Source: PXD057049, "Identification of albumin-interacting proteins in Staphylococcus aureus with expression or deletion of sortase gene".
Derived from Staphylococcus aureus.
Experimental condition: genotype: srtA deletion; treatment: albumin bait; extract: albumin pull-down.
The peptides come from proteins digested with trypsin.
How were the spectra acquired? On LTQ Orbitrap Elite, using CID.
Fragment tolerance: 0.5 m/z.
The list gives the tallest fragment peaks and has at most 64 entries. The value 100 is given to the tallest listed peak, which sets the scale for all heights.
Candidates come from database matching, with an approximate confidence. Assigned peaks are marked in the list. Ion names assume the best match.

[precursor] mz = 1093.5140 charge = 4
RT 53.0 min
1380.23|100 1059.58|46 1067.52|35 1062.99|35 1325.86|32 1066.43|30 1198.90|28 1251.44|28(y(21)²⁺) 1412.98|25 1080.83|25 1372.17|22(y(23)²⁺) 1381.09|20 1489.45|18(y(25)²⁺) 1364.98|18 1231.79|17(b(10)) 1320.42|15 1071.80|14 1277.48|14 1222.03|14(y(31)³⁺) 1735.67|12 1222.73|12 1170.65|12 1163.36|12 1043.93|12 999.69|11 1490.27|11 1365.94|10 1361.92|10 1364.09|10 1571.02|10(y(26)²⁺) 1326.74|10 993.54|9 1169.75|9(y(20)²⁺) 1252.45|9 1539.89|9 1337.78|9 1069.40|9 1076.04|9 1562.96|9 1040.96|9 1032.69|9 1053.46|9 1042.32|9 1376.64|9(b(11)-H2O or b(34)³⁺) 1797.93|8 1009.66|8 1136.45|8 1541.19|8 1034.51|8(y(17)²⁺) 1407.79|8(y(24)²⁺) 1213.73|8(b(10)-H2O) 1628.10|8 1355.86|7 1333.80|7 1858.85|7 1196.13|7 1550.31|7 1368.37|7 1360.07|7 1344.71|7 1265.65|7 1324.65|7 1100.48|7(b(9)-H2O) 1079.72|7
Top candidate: HPYFYAPELLYYANKYNGVFQEC(+57.02)C(+57.02)QAE(+14.02)DKGAC(+57.02)LLPK
Match probability: 10%
Could also be: HPYFYAPELLYYANKYNGVFQEC(+57.02)C(+57.02)QAED(+14.02)KGAC(+57.02)LLPK, 10%; HPYFYAPELLYYANKYNGVFQE(+14.02)C(+57.02)C(+57.02)QAEDKGAC(+57.02)LLPK, 10%; HPYFYAPELLYYANKYNGVFQEC(+57.02)C(+57.02)QAEDK(+14.02)GAC(+57.02)LLPK, 5%
Too few site-determining ions to place the modification firmly.